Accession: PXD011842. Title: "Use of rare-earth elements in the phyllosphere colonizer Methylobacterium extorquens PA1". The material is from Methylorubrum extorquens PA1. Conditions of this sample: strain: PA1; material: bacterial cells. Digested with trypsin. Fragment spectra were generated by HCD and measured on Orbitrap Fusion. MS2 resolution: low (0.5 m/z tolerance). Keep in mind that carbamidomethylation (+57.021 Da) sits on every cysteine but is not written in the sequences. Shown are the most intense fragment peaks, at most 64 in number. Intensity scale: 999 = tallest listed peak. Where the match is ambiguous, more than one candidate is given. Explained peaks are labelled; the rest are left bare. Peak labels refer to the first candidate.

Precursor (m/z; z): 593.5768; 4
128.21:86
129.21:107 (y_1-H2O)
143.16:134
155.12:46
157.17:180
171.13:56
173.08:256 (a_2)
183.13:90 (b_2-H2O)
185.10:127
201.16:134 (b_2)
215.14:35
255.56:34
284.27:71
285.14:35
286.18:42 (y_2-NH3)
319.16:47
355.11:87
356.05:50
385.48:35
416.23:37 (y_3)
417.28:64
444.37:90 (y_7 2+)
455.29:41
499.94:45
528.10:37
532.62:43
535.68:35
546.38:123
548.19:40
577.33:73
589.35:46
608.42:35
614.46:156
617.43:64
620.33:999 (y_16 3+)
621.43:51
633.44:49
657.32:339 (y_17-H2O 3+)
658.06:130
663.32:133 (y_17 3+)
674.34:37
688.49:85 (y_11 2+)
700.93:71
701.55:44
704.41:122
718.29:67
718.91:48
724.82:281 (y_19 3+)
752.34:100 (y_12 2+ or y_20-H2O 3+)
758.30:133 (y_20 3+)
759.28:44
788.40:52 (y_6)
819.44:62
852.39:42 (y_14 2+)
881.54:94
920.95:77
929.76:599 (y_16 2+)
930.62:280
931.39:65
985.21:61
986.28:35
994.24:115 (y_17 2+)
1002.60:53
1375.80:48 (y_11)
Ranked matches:
* VTAIEPGTVKPFDEVKDEIRK (confidence 0.99)
PTMs: none
Formula: C106H175N27O34
Calculated monoisotopic mass: 2370.2795 Da
Neutral mass: 2370.278 Da